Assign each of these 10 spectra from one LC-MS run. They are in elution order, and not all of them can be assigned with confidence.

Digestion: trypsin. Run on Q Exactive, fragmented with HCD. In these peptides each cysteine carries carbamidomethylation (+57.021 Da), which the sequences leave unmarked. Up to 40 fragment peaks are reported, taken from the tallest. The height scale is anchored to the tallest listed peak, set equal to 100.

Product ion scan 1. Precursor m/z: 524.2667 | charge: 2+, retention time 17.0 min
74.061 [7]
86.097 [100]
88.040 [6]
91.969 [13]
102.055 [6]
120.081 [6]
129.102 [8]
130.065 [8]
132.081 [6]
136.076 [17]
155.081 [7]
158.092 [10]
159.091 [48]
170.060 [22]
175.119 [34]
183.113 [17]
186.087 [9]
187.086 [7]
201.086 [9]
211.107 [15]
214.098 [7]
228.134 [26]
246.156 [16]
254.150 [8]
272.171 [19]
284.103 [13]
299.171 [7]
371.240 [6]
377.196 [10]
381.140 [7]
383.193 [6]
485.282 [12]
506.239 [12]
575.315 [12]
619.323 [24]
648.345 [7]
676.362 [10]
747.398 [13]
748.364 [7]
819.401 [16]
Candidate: LNAELEAMR via the M+1 peak
ID confidence: 0.90
Monoisotopic mass: 1045.5226 Da | Bond coverage: 6 of 8 | Observed mass: 1046.519 Da (M+1 peak)
What each peak is: 175.119 y1, 377.196 y3, 506.239 y4, 619.323 y5, 748.364 y6, 819.401 y7, 228.134 b2, 299.171 b3, 158.092 y1-NH3, 211.107 b2-NH3, 186.087 internal NA, 201.086 internal AE, 86.097 immonium L/I, 102.055 immonium E

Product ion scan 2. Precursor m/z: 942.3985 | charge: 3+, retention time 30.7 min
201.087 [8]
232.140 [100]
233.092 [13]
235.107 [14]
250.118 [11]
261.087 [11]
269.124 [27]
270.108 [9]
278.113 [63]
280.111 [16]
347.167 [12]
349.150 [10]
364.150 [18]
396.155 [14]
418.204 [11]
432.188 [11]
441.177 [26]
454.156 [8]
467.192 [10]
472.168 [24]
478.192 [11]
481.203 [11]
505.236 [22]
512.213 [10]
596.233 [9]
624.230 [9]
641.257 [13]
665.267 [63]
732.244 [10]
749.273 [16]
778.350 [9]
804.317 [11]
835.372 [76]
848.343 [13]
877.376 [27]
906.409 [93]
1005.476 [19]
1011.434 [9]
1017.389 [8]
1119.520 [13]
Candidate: YNYAEYPGNPN(deam)GSDYNVAGICSADGR
ID confidence: 0.90
Monoisotopic mass: 2824.1671 Da | Bond coverage: 16 of 25 | Observed mass: 2824.174 Da
What each peak is: 232.140 y2, 347.167 y3, 418.204 y4, 505.236 y5, 665.267 y6, 778.350 y7, 835.372 y8, 906.409 y9, 1005.476 y10, 1119.520 y11, 877.376 y17^2+, 1011.434 y20^2+, 278.113 b2, 441.177 b3, 512.213 b4, 641.257 b5, 804.317 b6, 261.087 b2-NH3, 624.230 b5-NH3, 250.118 a2, 201.087 internal AE, 235.107 internal YA, 269.124 internal PGN, 270.108 internal PN(deam)G, 349.150 internal NYA, 364.150 internal YAE, 432.188 internal YPGN, 472.168 internal PN(deam)GSD, 478.192 internal NYAE, 481.203 internal PGNPN(deam)

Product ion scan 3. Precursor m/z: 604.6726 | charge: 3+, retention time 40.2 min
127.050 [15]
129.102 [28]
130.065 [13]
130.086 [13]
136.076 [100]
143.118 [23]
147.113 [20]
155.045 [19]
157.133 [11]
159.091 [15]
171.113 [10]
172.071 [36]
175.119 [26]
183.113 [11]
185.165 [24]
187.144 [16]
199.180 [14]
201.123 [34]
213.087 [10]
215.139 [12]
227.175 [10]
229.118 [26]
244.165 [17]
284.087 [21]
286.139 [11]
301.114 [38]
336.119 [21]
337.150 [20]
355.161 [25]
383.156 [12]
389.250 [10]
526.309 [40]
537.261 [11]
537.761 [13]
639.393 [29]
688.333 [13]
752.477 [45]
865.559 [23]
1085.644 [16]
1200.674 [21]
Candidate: GNEVVLDGYILIHITR
ID confidence: 0.95
Monoisotopic mass: 1810.9941 Da | Bond coverage: 10 of 15 | Observed mass: 1810.996 Da
What each peak is: 175.119 y1, 389.250 y3, 526.309 y4, 639.393 y5, 752.477 y6, 865.559 y7, 1085.644 y9, 1200.674 y10, 172.071 b2, 301.114 b3, 155.045 b2-NH3, 284.087 b3-NH3, 383.156 b4-NH3, 187.144 internal IT-CO, 199.180 internal IL-CO, 201.123 internal EV-CO, 215.139 internal IT, 227.175 internal IL, 229.118 internal EV, 286.139 internal LDG, 336.119 internal DGY, 136.076 immonium Y

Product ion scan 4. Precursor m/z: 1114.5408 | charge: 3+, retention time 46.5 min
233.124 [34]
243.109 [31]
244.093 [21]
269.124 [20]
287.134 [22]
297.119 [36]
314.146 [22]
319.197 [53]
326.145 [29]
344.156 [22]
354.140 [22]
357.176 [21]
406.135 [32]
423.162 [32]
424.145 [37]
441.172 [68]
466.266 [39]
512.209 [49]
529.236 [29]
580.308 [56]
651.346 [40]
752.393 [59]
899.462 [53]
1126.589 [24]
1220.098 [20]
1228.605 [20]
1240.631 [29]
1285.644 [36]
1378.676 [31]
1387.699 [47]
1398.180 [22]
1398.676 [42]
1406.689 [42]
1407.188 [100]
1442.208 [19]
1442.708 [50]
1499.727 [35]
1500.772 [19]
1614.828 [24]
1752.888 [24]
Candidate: GSAQNAGGEIENYGIQHNIFNNLFTANFTAK via the M+1 peak
ID confidence: 0.75
Alternative assignments: GSAQNAGGEIEN(deam)YGIQHNIFNNLFTANFTAK [0.15]
Either deamidation, or the instrument picked a heavier isotope.
Observed mass: 3340.601 Da (M+1 peak)
What each peak is (first sequence): 319.197 y3, 466.266 y4, 580.308 y5, 651.346 y6, 752.393 y7, 899.462 y8, 1126.589 y10, 1240.631 y11, 1387.699 y12, 1500.772 y13, 1614.828 y14, 1228.605 y21^2+, 1406.689 y25^2+, 1442.208 y26^2+, 344.156 b4, 529.236 b6, 1220.098 y21-NH3^2+, 1398.180 y25-NH3^2+, 326.145 b4-H2O, 441.172 b5-NH3, 512.209 b6-NH3, 243.109 internal QN, 244.093 internal EN, 269.124 internal SAQ-H2O, 287.134 internal SAQ, 314.146 internal AQN, 357.176 internal IEN, 1398.676 y25-NH3^2+ M+1, 1407.188 y25^2+ M+1, 1442.708 y26^2+ M+1

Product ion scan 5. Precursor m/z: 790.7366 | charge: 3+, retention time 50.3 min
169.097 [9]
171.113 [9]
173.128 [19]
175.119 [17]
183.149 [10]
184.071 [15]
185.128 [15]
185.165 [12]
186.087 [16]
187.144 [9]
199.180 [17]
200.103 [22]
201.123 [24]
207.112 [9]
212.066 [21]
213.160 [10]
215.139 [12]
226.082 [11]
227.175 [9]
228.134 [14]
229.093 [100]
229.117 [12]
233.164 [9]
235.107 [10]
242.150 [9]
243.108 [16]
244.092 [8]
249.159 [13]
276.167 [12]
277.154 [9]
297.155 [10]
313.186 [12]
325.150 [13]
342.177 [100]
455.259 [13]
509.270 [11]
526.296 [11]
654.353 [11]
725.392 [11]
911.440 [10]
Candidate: NNILAQAGQSMLAQANQSNQGVL
ID confidence: 0.90
Monoisotopic mass: 2369.1758 Da | Bond coverage: 6 of 22 | Observed mass: 2369.188 Da | Cleavage: one end was not made by the enzyme
What each peak is: 229.093 b2, 342.177 b3, 455.259 b4, 526.296 b5, 654.353 b6, 725.392 b7, 213.160 y2-H2O, 212.066 b2-NH3, 325.150 b3-NH3, 509.270 b5-NH3, 185.128 internal LA, 186.087 internal GQ, 199.180 internal IL-CO, 200.103 internal AQ, 227.175 internal IL, 228.134 internal NI, 243.108 internal NQ, 313.186 internal LAQ

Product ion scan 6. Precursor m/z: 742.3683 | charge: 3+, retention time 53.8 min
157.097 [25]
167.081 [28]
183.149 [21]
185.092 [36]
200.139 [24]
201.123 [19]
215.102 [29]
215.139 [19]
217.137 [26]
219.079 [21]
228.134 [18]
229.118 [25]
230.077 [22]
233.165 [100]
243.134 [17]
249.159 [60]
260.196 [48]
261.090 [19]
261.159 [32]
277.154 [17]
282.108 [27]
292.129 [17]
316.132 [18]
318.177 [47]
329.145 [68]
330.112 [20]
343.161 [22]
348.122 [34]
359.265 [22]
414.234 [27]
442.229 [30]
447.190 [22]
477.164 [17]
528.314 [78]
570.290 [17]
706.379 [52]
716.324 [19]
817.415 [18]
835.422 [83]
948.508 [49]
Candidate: VDNIQYLDPSMIESMEVLK via the M+1 peak
ID confidence: 0.99
Monoisotopic mass: 2223.0803 Da | Bond coverage: 9 of 18 | Observed mass: 2224.083 Da (M+1 peak)
What each peak is: 260.196 y2, 359.265 y3, 706.379 y6, 835.422 y7, 948.508 y8, 215.102 b2, 329.145 b3, 442.229 b4, 570.290 b5, 817.415 y7-H2O, 716.324 b6-NH3, 414.234 a4, 316.132 internal PSM, 330.112 internal ESM-H2O, 343.161 internal DNI, 348.122 internal ESM, 447.190 internal SMEV, 477.164 internal ESME

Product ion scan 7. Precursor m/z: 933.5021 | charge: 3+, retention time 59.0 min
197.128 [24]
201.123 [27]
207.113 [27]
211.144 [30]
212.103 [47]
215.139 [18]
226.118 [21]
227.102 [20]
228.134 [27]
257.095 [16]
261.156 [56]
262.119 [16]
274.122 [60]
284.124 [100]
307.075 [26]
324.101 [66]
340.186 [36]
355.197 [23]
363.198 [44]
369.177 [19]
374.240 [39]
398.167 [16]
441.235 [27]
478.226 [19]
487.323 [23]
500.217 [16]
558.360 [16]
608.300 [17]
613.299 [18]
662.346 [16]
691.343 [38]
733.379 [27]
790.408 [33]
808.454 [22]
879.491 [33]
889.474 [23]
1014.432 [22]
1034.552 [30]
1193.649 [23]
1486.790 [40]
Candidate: LCPIETPEGPNIGLINSLASYAIINK via the M+1 peak
ID confidence: 0.85
Monoisotopic mass: 2796.4732 Da | Bond coverage: 9 of 25 | Observed mass: 2797.484 Da (M+1 peak)
What each peak is: 261.156 y2, 374.240 y3, 487.323 y4, 558.360 y5, 808.454 y7, 879.491 y8, 1193.649 y11, 274.122 b2, 613.299 b5, 284.124 internal PEG, 340.186 internal PIE, 398.167 internal EGPN, 441.235 internal PIET, 500.217 internal CPIE, 608.300 internal PEGPNI

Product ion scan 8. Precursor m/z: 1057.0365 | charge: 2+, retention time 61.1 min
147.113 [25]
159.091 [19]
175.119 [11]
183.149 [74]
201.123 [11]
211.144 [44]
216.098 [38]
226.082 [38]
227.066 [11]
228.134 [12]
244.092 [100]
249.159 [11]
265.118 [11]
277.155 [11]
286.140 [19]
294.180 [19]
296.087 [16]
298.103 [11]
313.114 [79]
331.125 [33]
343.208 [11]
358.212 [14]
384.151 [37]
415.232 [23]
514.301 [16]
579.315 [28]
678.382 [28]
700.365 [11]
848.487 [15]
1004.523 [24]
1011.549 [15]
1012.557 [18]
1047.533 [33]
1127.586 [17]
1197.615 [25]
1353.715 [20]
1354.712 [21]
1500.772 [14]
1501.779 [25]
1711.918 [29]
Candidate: NESAPIFGVADYGIVGDLFK via the M+1 peak
ID confidence: 0.99
Monoisotopic mass: 2111.0575 Da | Bond coverage: 11 of 19 | Observed mass: 2112.058 Da (M+1 peak)
What each peak is: 147.113 y1, 294.180 y2, 579.315 y5, 678.382 y6, 848.487 y8, 1011.549 y9, 1197.615 y11, 1353.715 y13, 1500.772 y14, 244.092 b2, 331.125 b3, 277.155 y2-NH3, 226.082 b2-H2O, 227.066 b2-NH3, 313.114 b3-H2O, 384.151 b4-H2O, 216.098 a2, 1047.533 prec-H2O^2+, 183.149 internal PI-CO, 211.144 internal PI, 228.134 internal GVA, 286.140 internal VAD, 358.212 internal PIF, 415.232 internal PIFG, 514.301 internal PIFGV, 1012.557 y9 M+1, 1354.712 y13 M+1, 1501.779 y14 M+1

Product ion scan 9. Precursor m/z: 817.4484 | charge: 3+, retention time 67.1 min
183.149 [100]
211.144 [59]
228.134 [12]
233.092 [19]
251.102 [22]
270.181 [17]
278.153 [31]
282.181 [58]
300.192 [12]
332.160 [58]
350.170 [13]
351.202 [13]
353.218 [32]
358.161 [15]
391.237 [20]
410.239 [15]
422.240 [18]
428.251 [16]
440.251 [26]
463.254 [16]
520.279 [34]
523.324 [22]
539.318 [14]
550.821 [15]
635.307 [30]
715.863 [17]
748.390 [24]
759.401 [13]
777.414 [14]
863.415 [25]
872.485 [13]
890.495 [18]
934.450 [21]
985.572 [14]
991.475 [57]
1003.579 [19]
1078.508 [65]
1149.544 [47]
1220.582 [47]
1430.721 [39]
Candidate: YSVLTAVGLLPIAASGADIDELMK via the M+3 peak
ID confidence: 0.99
Monoisotopic mass: 2446.3029 Da | Bond coverage: 15 of 23 | Observed mass: 2449.323 Da (M+3 peak)
What each peak is: 278.153 y2, 391.237 y3, 520.279 y4, 635.307 y5, 748.390 y6, 863.415 y7, 934.450 y8, 991.475 y9, 1078.508 y10, 1149.544 y11, 1220.582 y12, 1430.721 y14, 715.863 y14^2+, 251.102 b2, 350.170 b3, 463.254 b4, 233.092 b2-H2O, 332.160 b3-H2O, 183.149 internal LP-CO, 211.144 internal LP, 228.134 internal AVG, 270.181 internal VGL, 282.181 internal PIA, 300.192 internal SVL, 353.218 internal PIAA, 358.161 internal IDE, 440.251 internal PIAAS

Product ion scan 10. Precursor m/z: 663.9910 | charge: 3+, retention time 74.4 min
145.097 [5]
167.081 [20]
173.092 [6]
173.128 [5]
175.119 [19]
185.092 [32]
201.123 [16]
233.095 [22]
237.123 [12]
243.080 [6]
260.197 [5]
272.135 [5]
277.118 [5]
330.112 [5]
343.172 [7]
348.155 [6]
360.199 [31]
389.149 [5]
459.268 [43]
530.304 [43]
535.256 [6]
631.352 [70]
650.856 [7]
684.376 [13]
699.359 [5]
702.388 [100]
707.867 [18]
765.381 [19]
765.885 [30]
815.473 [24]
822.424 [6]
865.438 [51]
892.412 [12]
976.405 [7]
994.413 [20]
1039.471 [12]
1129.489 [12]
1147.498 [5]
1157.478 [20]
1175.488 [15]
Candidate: EMSLDDVVTYIATAVANR, carrying a sodium ion in place of a proton (+21.982 Da) at an undetermined site
ID confidence: 0.90
Observed mass: 1988.951 Da
What each peak is: 175.119 y1, 360.199 y3, 459.268 y4, 530.304 y5, 631.352 y6, 702.388 y7, 815.473 y8, 707.867 y13^2+, 765.381 y14^2+, 865.438 y16^2+, 1175.488 b10, 272.135 y2-NH3, 343.172 y3-NH3, 684.376 y7-H2O, 699.359 y13-NH3^2+, 243.080 b2-H2O, 330.112 b3-H2O, 994.413 b9-H2O, 1157.478 b10-H2O, 233.095 a2, 1147.498 a10, 145.097 internal AT-CO, 173.092 internal AT, 173.128 internal SL-CO, 201.123 internal SL, 765.885 y14^2+ M+1